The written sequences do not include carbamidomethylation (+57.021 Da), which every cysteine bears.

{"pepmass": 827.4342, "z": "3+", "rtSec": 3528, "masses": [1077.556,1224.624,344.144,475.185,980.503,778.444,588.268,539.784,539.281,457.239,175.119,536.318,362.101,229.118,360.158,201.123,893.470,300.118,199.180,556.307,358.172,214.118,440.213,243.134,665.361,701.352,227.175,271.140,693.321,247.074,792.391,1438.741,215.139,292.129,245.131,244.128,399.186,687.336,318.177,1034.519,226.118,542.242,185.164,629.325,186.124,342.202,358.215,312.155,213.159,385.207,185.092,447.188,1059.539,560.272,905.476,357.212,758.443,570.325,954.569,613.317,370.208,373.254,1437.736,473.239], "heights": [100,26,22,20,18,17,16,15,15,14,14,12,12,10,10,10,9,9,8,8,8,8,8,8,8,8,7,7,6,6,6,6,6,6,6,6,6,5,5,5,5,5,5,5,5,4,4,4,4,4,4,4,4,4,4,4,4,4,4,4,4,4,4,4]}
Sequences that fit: {"LDDMLIVSGVNVFPSDIEYVVR": "highly likely, 90%"}
Modifications: none; Monoisotopic mass: 2479.2669 Da; Error: +5.6 ppm; Cleavages seen: 15 of 21; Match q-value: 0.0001; Source protein: Phenylacetate--CoA ligase (Cthe_2792, A3DJ62); Location: 335-356; Residues the ladder does not order: L1-D2, V7-V10, N11-V12
Fragment matches: 175.12 [y1] | 185.09 [PS internal] | 185.16 [IV-28 internal] | 186.12 [VN-28 internal] | 199.18 [LI-28 internal] | 201.12 [a2] | 213.16 [IV internal] | 214.12 [VN internal] | 215.14 [IE-28 internal] | 226.12 [VSG-18 internal] | 227.18 [LI internal] | 229.12 [b2] | 243.13 [IE internal] | 244.13 [VSG internal] | 245.13 [ML internal] | 247.07 [DM internal] | 271.14 [GVN internal] | 300.12 [PSD internal] | 344.14 [b3] | 357.21 [IVSG internal] | 358.17 [SGVN internal] | 358.22 [MLI internal] | 360.16 [DML internal] | 362.10 [DDM internal] | 370.21 [GVNV internal] | 373.25 [y3] | 447.19 [a4] | 473.24 [DMLI internal] | 475.19 [b4] | 536.32 [y4] | 539.28 [y9^2] | 539.78 [y9^2 13C] | 542.24 [PSDIE internal] | 560.27 [a5] | 588.27 [b5] | 665.36 [y5] | 701.35 [b6] | 778.44 [y6] | 893.47 [y7] | 980.50 [y8] | 1059.54 [y9-18] | 1077.56 [y9] | 1224.62 [y10] | 1437.74 [y12] | 1438.74 [y12 13C]

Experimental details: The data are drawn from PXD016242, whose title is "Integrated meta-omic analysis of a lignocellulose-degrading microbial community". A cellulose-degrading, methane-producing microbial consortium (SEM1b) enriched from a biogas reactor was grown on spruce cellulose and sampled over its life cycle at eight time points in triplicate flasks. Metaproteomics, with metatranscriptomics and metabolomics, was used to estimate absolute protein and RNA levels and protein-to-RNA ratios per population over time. Conditions of this sample: organism: SEM1b microbial consortium (Ruminiclostridium thermocellum, Coprothermobacter proteolyticus, Methanothermobacter thermautotrophicus and others); material: cells from culture; medium: spruce cellulose medium; time: 18 h. Enzyme used for proteolysis: trypsin. These are HCD spectra acquired on Q Exactive.